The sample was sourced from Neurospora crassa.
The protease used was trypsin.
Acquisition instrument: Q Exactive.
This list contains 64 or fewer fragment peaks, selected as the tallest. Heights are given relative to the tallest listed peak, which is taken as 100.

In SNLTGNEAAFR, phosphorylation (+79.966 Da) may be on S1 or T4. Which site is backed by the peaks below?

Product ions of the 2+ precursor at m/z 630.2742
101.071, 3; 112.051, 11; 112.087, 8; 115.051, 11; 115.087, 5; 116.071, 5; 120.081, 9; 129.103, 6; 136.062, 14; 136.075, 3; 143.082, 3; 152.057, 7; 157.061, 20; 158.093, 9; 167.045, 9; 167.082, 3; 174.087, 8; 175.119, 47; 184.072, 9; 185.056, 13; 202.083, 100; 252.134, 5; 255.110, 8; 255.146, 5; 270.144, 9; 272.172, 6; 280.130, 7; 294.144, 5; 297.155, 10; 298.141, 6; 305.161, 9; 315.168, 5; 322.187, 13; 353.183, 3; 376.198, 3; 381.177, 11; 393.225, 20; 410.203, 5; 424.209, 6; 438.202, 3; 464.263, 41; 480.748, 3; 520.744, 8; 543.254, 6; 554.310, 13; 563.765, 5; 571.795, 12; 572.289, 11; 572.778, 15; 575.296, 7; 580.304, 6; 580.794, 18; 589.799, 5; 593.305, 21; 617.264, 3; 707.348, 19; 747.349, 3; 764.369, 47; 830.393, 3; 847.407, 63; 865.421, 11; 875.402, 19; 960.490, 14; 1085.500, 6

Localization to T4 is in line with b2 at 202.083 and b3 at 315.168; localization to S1 is not. T4 is the site: SNLT[Phospho]GNEAAFR.

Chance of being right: 99%
Ions assigned:
- y1, 175.119
- y2, 322.187
- y3, 393.225
- y4, 464.263
- y5, 593.305
- y5^2+, 297.155
- y6, 707.348
- y7, 764.369
- b2, 202.083
- b3, 315.168
- y1-NH3, 158.093
- y2-NH3, 305.161
- y3-NH3, 376.198
- y5-H2O, 575.296
- y7-NH3, 747.349
- y8-H3PO4, 847.407
- y8-H3PO4^2+, 424.209
- y9-H3PO4, 960.490
- y9-H3PO4^2+, 480.748
- b2-H2O, 184.072
- b2-NH3, 185.056
- b3-NH3, 298.141
- a2, 174.087
- int. AA-CO, 115.087
- int. AA, 143.082
- immonium R-NH3, 112.087
- immonium F, 120.081